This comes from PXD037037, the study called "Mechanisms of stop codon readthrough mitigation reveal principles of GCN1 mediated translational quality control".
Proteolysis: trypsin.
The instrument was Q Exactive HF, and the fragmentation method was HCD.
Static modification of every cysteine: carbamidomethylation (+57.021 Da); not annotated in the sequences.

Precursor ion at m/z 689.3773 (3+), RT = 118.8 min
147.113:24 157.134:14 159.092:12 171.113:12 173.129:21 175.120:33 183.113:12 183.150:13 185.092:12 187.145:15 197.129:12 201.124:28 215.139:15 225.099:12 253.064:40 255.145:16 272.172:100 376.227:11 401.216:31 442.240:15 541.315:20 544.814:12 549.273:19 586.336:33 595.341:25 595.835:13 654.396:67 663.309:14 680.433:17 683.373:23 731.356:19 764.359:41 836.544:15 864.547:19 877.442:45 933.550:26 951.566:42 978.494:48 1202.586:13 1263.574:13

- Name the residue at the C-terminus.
  Arginine (R)

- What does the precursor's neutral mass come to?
  With 1.00728 as the proton mass, (m/z − 1.00728) × 3 = 2065.110 Da.

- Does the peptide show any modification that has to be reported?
  Negative.

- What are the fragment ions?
  * 175.120 = y1 +R
* 272.172 = y2 +P
* 401.216 = y3 +E
* 663.309 = y5 +FD
* 764.359 = y6 +T
* 877.442 = y7 +I
* 978.494 = y8 +T
* 1202.586 = y10 +SH
* 442.240 = b4
* 541.315 = b5 +V
* 654.396 = b6 +L
* 376.227 = b7^2 +P
* 864.547 = b8 +L
* 951.566 = b9 +S
* 544.814 = b10^2 +H
* 595.341 = b11^2 +T
* 255.145 = y2-NH3
* 549.273 = y9-H2O^2
* 933.550 = b9-H2O
* 586.336 = b11-H2O^2
* 836.544 = a8
* 683.373 = precursor-H2O^3
* 173.129 = int LS-CO
* 183.113 = int LS-H2O
* 187.145 = int TI-CO
* 197.129 = int TI-H2O
* 201.124 = int LS
* 215.139 = int TI
* 225.099 = int SH

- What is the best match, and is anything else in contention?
  LRGDVLPLSHTITFDEPR
How sure: 0.99